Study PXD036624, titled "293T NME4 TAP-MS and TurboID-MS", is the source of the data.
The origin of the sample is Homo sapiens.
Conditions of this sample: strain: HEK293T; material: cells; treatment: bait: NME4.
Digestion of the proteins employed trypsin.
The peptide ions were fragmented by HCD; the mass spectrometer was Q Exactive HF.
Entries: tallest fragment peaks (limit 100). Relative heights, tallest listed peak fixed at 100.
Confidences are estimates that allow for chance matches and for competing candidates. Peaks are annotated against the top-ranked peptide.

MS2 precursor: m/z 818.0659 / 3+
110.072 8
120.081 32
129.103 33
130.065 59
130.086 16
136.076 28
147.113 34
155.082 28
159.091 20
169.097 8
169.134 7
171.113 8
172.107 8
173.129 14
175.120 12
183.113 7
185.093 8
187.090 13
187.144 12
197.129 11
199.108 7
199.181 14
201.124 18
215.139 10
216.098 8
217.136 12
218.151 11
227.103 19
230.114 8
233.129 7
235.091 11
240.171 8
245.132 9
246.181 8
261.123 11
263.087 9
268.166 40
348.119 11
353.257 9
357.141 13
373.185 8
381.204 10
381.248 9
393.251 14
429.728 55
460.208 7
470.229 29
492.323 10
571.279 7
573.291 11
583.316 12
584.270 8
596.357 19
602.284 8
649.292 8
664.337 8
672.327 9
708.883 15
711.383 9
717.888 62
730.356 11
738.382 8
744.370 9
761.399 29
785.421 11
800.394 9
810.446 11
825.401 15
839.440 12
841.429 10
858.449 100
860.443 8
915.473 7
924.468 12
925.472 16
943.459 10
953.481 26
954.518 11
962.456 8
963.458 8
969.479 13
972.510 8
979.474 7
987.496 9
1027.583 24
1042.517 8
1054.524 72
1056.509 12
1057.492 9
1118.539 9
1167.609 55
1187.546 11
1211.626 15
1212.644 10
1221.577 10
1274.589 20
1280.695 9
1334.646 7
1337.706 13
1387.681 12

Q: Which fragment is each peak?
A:
147.113 y1 +K
664.337 y5
761.399 y6 +P
381.204 y6++
858.449 y7 +P
429.728 y7++
987.496 y8 +E
1118.539 y9 +M
1054.524 y18++
171.113 b2 +LG
460.208 b5 +SSD
573.291 b6 +I
1221.577 b12
1334.646 b13 +L
129.103 y1-H2O
130.086 y1-NH3
744.370 y6-NH3
841.429 y7-NH3
969.479 y8-H2O
120.081 immonium F
136.076 immonium Y

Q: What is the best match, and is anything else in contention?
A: LGSSDILNYSGNLMEPPFQNQK
Probability: 99%
Probably mixed in: SDPGLLTNTMDVFVK [z=2] - y2 246.181, b4 357.141, y3 393.251, b5 470.229, y4 492.323, y7 839.440, y8 953.481, y10 1167.609, y11 1280.695